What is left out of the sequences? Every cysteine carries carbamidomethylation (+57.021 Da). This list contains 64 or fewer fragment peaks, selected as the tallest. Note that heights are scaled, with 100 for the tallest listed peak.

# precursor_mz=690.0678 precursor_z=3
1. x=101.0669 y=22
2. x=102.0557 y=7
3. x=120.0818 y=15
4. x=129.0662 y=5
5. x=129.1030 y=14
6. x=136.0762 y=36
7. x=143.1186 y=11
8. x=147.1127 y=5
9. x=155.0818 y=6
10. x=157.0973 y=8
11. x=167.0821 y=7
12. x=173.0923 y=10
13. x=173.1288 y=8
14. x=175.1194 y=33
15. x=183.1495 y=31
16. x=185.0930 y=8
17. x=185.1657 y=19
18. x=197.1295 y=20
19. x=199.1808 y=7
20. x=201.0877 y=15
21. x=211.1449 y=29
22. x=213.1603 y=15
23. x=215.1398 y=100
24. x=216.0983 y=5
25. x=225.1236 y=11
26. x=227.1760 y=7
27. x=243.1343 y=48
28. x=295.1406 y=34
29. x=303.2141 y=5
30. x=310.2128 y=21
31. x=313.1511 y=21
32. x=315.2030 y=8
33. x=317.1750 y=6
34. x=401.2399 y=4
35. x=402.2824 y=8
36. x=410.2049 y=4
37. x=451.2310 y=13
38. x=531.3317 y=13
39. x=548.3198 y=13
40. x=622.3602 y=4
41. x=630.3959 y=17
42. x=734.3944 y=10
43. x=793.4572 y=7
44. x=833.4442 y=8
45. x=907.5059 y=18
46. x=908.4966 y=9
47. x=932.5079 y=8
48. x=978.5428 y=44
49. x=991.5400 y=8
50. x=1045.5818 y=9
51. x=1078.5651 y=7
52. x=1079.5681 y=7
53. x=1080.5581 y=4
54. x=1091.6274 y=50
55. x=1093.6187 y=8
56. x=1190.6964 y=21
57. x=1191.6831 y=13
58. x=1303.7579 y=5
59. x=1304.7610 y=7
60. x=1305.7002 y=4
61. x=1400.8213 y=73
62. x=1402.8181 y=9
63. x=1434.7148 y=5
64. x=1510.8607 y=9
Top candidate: ELLPSQPIVLANYVEVKR (99%)
Mods: none
Precursor mass error: +4.2 ppm
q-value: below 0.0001
Peak assignments: 175.12 y(1), 303.21 y(2), 402.28 y(3), 531.33 y(4), 630.40 y(5), 793.46 y(6), 907.51 y(7), 978.54 y(8), 1091.63 y(9), 1190.70 y(10), 1303.76 y(11), 1400.82 y(12), 243.13 b(2), 1510.86 y(13)-H2O, 225.12 b(2)-H2O, 102.06 a(1), 215.14 a(2), 157.10 internal-PS-CO, 167.08 internal-PS-H2O, 183.15 internal-LP-CO, 185.09 internal-PS, 185.17 internal-IV-CO, 199.18 internal-LL-CO, 211.14 internal-LP, 213.16 internal-IV, 216.10 internal-SQ, 227.18 internal-LL, 295.14 internal-PSQ-H2O, 310.21 internal-PIV, 313.15 internal-PSQ, 410.20 internal-PSQP, 622.36 internal-PSQPIV, 136.08 imm. Y, 1304.76 y(11) 13C

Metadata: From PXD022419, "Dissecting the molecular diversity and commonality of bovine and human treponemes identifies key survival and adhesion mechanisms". Sample conditions: material: cell pellet. Proteins were subjected to digestion with trypsin. Instrument for these spectra: Q Exactive.